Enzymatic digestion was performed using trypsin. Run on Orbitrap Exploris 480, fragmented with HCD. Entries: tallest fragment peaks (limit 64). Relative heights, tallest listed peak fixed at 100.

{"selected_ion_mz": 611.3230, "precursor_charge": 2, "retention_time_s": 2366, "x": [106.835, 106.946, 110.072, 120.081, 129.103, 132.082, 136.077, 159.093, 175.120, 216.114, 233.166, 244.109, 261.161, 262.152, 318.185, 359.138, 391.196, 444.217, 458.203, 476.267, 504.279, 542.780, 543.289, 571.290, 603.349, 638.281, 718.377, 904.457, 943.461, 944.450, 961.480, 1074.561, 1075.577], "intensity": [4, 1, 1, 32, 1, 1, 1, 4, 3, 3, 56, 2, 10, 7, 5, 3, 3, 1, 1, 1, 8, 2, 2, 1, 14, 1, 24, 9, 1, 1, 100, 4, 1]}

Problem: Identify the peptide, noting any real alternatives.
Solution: FIGWDVLESR
Estimated confidence: near certain

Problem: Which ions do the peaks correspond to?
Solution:
175.120,y1
262.152,y2
391.196,y3
504.279,y4
603.349,y5
718.377,y6
904.457,y7
961.480,y8
1074.561,y9
261.161,b2
318.185,b3
444.217,y7-17(2+)
943.461,y8-18
944.450,y8-17
233.166,a2
216.114,internal-GW-28
244.109,internal-GW
359.138,internal-GWD
458.203,internal-GWDV
120.081,immonium F
159.093,immonium W

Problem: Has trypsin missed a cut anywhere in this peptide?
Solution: None were missed.

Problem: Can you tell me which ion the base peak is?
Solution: At m/z 961.480: y8, corresponding to the last 8 residues (GWDVLESR), charge 1+.

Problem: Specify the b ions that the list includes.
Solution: b2 and b3.